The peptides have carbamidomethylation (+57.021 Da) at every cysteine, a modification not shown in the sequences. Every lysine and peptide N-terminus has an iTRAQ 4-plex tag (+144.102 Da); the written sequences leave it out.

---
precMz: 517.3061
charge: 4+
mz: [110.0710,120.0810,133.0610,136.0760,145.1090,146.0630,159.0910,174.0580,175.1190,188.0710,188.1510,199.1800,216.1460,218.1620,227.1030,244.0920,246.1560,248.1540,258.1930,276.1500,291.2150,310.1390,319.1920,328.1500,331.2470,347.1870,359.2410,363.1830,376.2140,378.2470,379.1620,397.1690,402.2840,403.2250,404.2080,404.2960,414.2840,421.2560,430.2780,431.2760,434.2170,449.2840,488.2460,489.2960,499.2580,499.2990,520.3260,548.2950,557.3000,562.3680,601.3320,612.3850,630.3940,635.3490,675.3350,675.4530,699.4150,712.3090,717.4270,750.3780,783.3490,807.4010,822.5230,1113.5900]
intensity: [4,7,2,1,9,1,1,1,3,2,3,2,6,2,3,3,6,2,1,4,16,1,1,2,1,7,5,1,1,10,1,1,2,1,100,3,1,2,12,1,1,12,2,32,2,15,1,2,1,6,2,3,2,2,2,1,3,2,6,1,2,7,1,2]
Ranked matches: {"TLASLSPETSLFIIASK": "99%"}
PTMs: only the fixed ones | Chemical formula: C89[13C]6H160N20[15N]2O28 | Matched intensity: 37%
Peak annotations: y1 +K at 291.22; y2 +S at 378.25; y3 +A at 449.28; y4 +I at 562.37; y5 +I at 675.45; y6 +F at 822.52; b1 +T at 246.16; b2 +L at 359.24; b3 +A at 430.28; b5 +SL at 630.39; b6 +S at 717.43; y3-H2O at 431.28; b4-H2O at 499.30; b5-H2O at 612.39; b6-H2O at 699.42; b10-H2O at 1113.59; a1 at 218.16; a2 at 331.25; a3 at 402.28; int PET-H2O at 310.14; int PET at 328.15; int PETSLF at 675.34; Imm-F at 120.08; cleaved tag at 145.11

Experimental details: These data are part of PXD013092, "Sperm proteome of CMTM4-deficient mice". Taxon: Mus musculus. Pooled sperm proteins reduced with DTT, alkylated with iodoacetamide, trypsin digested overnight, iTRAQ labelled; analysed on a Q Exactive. Sample conditions: material: sperm; itraq mix: Cmtm4 knockout and wild type. Protein cleavage by trypsin. Acquired on Q Exactive.